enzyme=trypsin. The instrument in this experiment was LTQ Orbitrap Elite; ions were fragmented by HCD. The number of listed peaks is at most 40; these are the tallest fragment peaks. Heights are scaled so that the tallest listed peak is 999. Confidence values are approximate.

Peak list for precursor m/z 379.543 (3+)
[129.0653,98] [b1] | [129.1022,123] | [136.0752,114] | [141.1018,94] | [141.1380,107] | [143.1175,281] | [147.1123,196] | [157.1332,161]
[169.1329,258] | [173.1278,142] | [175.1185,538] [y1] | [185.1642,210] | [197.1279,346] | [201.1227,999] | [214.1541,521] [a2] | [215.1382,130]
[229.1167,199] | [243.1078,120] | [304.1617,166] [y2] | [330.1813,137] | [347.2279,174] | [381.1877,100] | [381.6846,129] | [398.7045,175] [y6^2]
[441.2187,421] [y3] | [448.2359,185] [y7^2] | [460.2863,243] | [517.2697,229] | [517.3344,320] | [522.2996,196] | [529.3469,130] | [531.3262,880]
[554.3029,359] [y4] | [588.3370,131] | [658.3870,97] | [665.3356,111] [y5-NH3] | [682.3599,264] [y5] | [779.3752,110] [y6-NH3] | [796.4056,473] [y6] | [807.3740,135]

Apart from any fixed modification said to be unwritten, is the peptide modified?
Yes. Modification(s): carbamidomethylation on the N-terminus.

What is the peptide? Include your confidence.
{"[+57.0215]-ALVNQLHER": "85%"}